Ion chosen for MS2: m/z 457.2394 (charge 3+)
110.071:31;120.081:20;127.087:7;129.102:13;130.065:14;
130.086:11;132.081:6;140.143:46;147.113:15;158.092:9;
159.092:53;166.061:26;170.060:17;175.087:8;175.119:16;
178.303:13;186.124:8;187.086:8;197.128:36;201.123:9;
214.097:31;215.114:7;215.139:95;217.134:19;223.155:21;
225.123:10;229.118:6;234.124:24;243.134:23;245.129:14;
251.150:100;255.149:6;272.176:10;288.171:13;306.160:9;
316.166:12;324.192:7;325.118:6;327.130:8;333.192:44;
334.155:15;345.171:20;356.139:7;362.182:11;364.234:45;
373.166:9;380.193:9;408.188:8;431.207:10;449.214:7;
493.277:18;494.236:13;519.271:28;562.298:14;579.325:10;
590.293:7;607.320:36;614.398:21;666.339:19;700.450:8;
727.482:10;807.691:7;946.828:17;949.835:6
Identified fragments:
  147.113 y1 +K
  333.192 y2 +W
  519.271 y3 +W
  666.339 y4 +F
  251.150 b2 +IH
  364.234 b3 +L
  493.277 b4 +E
  607.320 b5 +N
  129.102 y1-H2O
  130.086 y1-NH3
  316.166 y2-NH3
  590.293 b5-NH3
  223.155 a2
  579.325 a5
  362.182 internal HLE-H2O
  380.193 internal HLE
  431.207 internal PFW
  494.236 internal HLEN
  110.071 immonium H
  120.081 immonium F
  159.092 immonium W
What it could be:
  IHLENPFWWK: 99%
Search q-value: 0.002; Observed mass: 1368.696 Da; Peptide ends: one end was not made by the enzyme

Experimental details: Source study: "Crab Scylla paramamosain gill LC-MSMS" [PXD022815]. The sample was obtained from Scylla paramamosain. The peptides result from digestion with trypsin. The instrument was Orbitrap Fusion Lumos, and the fragmentation method was HCD.